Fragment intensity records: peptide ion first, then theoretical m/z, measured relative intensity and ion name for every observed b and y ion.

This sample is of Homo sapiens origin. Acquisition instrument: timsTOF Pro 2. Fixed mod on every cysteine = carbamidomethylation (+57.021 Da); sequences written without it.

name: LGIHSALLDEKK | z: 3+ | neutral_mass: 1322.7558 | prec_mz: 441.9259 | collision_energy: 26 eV
M/Z & Int. & Annotation \\
260.1423 & 0.286 & y4^2 \\
421.2558 & 0.701 & b4 \\
508.2878 & 1.000 & b5 \\
519.2773 & 0.312 & y4 \\
520.7904 & 0.299 & y9^2 \\
579.3250 & 0.156 & b6 \\
632.3614 & 0.428 & y5 \\
692.4090 & 0.130 & b7 \\
816.4825 & 0.610 & y7 \\
903.5146 & 0.299 & y8 \\
END

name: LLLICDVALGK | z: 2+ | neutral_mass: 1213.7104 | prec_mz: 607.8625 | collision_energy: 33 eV
M/Z & Int. & Annotation \\
227.1754 & 0.151 & b2 \\
317.2183 & 0.239 & y3 \\
340.2595 & 0.182 & b3 \\
388.2554 & 0.245 & y4 \\
487.3239 & 0.308 & y5 \\
602.3508 & 0.182 & y6 \\
762.3815 & 0.862 & y7 \\
875.4655 & 0.170 & y8 \\
898.5067 & 0.239 & b8 \\
988.5496 & 1.000 & y9 \\
1101.6337 & 0.245 & y10 \\
END

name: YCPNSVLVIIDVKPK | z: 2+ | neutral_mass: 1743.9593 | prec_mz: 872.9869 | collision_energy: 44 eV
M/Z & Int. & Annotation \\
244.1656 & 0.958 & y2 \\
324.1013 & 1.000 & b2 \\
372.2605 & 0.361 & y3 \\
471.3289 & 0.722 & y4 \\
535.1970 & 0.639 & b4 \\
586.3559 & 0.153 & y5 \\
699.4399 & 0.389 & y6 \\
721.2974 & 0.403 & b6 \\
812.5240 & 0.639 & y7 \\
834.3815 & 0.736 & b7 \\
911.5924 & 0.542 & y8 \\
1024.6765 & 0.528 & y9 \\
1123.7449 & 0.514 & y10 \\
1210.7770 & 0.542 & y11 \\
1274.6449 & 0.292 & b11 \\
1324.8198 & 0.667 & y12 \\
1421.8727 & 0.458 & y13 \\
END